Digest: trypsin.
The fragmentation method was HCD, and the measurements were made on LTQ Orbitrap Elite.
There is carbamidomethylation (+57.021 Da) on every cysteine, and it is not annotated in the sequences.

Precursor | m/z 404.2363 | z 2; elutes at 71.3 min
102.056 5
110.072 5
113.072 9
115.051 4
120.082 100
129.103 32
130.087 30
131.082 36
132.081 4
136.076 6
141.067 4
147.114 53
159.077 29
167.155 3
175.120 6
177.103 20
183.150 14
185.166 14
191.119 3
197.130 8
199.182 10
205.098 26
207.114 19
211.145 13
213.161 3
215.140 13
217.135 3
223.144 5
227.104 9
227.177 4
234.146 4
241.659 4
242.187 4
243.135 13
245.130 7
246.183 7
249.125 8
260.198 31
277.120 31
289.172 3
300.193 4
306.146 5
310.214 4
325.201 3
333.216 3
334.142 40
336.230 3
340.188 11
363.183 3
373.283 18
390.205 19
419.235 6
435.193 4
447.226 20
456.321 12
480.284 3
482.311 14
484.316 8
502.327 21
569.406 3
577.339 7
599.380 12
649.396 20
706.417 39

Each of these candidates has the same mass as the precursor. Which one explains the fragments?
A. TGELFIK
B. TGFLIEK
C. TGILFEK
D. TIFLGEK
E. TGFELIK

TGFELIK, candidate E. Compare the matched b and y ions: 6 for A, 8 for B, 5 for C, 3 for D and 10 for E.

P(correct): 99%
Peak assignments: y1 at 147.11, y2 at 260.20, y3 at 373.28, y4 at 502.33, y5 at 649.40, y5 2+ at 325.20, y6 at 706.42, b2 at 159.08, b3 at 306.15, b4 at 435.19, y1-H2O at 129.10, y1-NH3 at 130.09, y2-H2O at 242.19, y4-H2O at 484.32, b2-H2O at 141.07, a2 at 131.08, int(GF-CO) at 177.10, int(LI-CO) at 199.18, int(GF) at 205.10, int(EL-CO) at 215.14, int(LI) at 227.18, int(EL) at 243.14, int(FE-CO) at 249.13, int(FE) at 277.12, int(GFE) at 334.14, int(FEL) at 390.21, int(GFEL) at 447.23, immonium E at 102.06, immonium F at 120.08